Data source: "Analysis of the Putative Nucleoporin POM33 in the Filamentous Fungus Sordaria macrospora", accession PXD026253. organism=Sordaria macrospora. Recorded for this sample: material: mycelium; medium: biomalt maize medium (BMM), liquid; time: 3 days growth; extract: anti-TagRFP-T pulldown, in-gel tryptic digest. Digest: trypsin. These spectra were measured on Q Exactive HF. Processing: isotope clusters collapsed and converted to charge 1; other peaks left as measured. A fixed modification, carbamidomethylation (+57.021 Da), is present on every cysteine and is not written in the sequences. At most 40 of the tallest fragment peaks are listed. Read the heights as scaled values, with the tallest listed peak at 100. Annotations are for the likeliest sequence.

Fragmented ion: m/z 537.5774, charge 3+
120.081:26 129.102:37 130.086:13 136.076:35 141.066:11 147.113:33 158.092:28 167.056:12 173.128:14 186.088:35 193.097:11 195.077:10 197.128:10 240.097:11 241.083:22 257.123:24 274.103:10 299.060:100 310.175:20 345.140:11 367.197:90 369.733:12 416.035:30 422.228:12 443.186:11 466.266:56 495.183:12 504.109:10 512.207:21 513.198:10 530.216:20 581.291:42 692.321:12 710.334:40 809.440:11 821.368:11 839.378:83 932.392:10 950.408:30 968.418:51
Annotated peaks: y1-18 129.102, y1-17 130.086, Imm-Y 136.076, y1 147.113, a2 158.092, b2 186.088, b3-17 240.097, b3 257.123, int(GES) 274.103, y2 310.175, int(AGES) 345.140, y3 367.197, b5 443.186, y4 466.266, b6-18 512.207, b6-17 513.198, b6 530.216, y5 581.291, y6-18 692.321, y6 710.334, y7-18 821.368, y7 839.378, y8-18 950.408, y8 968.418
Candidate sequences: {"NAAGESLEEEDVGYK": "99%"}
Modifications: none
Molecular formula: C67H103N17O29
Error: -0.2 ppm
Matched intensity: 70%
Measured neutral mass: 1609.710 Da